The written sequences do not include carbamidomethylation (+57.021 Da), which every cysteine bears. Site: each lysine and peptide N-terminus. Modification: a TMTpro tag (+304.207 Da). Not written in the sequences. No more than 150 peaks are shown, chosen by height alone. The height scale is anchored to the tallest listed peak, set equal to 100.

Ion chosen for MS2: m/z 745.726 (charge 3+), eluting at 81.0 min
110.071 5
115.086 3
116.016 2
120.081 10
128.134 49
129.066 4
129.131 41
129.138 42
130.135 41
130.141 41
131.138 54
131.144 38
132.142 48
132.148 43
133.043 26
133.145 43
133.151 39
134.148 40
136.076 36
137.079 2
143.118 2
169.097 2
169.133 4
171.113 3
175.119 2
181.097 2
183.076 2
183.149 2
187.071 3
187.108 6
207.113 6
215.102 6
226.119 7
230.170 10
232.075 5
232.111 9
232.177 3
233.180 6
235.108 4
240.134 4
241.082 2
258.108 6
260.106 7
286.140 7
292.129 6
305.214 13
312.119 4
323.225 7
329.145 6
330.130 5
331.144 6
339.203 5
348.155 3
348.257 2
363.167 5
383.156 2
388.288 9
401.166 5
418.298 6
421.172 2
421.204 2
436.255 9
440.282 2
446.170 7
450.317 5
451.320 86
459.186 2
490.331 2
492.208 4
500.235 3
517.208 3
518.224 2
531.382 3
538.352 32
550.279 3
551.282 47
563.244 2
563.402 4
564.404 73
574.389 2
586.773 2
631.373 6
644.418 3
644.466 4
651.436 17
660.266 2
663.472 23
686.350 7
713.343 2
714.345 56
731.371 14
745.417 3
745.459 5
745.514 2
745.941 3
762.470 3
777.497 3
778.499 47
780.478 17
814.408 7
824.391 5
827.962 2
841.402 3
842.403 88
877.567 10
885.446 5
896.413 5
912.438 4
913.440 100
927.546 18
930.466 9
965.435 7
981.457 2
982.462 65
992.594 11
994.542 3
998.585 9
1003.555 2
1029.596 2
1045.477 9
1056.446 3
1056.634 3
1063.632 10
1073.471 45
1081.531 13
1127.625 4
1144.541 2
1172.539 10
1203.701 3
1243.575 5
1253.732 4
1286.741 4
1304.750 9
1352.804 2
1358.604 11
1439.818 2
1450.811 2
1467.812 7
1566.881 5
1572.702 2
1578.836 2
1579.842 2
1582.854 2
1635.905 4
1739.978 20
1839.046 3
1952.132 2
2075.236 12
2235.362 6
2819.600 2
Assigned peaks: 128.134 is reporter ion, 129.131 is reporter ion, 129.138 is reporter ion, 130.135 is reporter ion, 130.141 is reporter ion, 131.138 is reporter ion, 131.144 is reporter ion, 132.142 is reporter ion, 132.148 is reporter ion, 133.043 is Imm-C(cam), 133.145 is reporter ion, 133.151 is reporter ion, 134.148 is reporter ion, 136.076 is Imm-Y, 137.079 is Imm-Y isotope, 143.118 is internal VA-CO, 171.113 is internal VA, 187.071 is internal AD, 187.108 is internal DV-CO, 215.102 is internal DV, 232.075 is internal AC, 232.111 is internal CV-CO, 260.106 is internal CV, 286.140 is internal VAD, 292.129 is internal YQ, 305.214 is intact tag, 330.130 is internal DVD, 331.144 is internal ACV, 363.167 is internal YQA, 401.166 is internal ADVD, 436.255 is b1, 446.170 is internal CVAD, 451.320 is y1, 551.282 is b2, 564.404 is y2, 663.472 is y3, 686.350 is a3, 714.345 is b3, 778.499 is y4, 814.408 is a4, 824.391 is b4-H2O, 842.403 is b4, 877.567 is y5, 885.446 is a5, 896.413 is b5-NH3, 913.440 is b5, 992.594 is y6, 1045.477 is a6, 1056.446 is b6-NH3, 1063.632 is y7, 1073.471 is b6, 1144.541 is a7, 1172.539 is b7, 1243.575 is b8, 1358.604 is b9, 1572.702 is b11
Assignment: MDYQACVADVDVLK
Certainty: confident, 99%
Modifications: only the fixed ones | Chemical formula: C85[13C]14H161N19[15N]4O30S2 | Calculated monoisotopic mass: 2234.1572 Da | Bonds covered: 13 of 13 | Precursor neutral mass: 2234.156 Da | Order not fixed by the main ion series: none

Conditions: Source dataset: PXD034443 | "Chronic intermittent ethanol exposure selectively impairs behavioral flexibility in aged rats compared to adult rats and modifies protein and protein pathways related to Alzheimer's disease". The sample was prepared from Rattus norvegicus. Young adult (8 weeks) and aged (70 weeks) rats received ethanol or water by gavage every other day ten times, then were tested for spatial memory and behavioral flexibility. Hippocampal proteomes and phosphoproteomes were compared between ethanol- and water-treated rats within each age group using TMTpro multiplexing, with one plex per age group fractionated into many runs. Conditions of this sample: material: hippocampus; time: aged (70 weeks old at start); tmt mix: ethanol gavage and water gavage rats; fraction: 22. Proteins were subjected to digestion with trypsin. MS/MS acquired on Q Exactive HF.